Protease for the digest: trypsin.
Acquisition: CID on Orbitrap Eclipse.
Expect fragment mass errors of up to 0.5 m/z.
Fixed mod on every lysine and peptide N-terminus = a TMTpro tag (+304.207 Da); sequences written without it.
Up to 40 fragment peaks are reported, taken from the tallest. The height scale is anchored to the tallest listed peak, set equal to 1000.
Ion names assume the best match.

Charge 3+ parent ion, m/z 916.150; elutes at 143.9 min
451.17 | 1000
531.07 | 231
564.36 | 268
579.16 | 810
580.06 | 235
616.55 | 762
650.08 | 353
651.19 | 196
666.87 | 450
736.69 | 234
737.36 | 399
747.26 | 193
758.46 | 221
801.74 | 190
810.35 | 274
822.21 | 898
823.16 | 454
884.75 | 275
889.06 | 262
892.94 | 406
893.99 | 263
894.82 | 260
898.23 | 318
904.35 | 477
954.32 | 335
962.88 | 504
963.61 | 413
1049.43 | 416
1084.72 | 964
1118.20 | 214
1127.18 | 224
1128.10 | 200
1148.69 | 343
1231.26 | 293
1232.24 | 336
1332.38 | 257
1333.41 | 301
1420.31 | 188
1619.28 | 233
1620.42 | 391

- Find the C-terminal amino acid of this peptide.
  K (lysine).

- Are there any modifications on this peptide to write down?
  Yes. What should be reported: oxidation on M15.

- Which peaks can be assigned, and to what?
  451.17 [y1] | 531.07 [b2] | 564.36 [y8(2+)] | 579.16 [y2] | 580.06 [y2 M+1] | 650.08 [y3] | 651.19 [y3 M+1] | 666.87 [b10(2+)] | 736.69 [b12-18(2+)] | 747.26 [b4] | 758.46 [y12(2+)] | 801.74 [b13-18(2+) or b13-17(2+)] | 810.35 [b13(2+)] | 822.21 [y5] | 823.16 [y5 M+1] | 962.88 [b16(2+)] | 1049.43 [b18(2+)] | 1084.72 [b19(2+)] | 1118.20 [b8] | 1127.18 [y8] | 1128.10 [y8 M+1] | 1148.69 [b20(2+)] | 1332.38 [b10]

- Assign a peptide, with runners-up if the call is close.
  ILSESGLNITSAESM[Oxidation]ADGAQK
Match confidence: very strong

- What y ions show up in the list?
  y1, y2, y3, y5, y8 and y12.